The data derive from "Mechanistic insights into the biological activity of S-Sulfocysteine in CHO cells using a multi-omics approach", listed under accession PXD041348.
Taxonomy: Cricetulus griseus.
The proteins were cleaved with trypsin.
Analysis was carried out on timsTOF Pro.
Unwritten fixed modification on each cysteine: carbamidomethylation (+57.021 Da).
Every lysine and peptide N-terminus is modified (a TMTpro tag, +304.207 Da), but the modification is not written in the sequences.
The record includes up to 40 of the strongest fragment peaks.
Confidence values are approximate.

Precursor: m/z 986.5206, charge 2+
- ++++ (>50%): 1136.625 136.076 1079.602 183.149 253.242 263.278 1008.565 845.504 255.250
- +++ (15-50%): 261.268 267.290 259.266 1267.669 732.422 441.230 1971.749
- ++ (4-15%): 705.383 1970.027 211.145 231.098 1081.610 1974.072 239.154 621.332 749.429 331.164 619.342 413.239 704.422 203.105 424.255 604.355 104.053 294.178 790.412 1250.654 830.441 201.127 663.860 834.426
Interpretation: GQELIYAGMPITEVF
Match probability: 0.99
Next best: -
Mods: only the fixed ones
Molecular formula: C85[13C]7H143N17[15N]2O26S
Calculated monoisotopic mass: 1971.0348 Da
Intensity explained: 55%
Bond coverage: 7 of 14
Observed mass: 1971.027 Da
Fragment annotation:
  104.053 immonium M
  136.076 immonium Y
  183.149 int. PI-CO
  211.145 int. PI
  231.098 int. TE
  619.342 b3+
  704.422 a4+
  705.383 y6+
  732.422 b4+
  845.504 b5+
  1008.565 b6+
  1079.602 b7+
  1136.625 b8+
  1250.654 b9-NH3+
  1267.669 b9+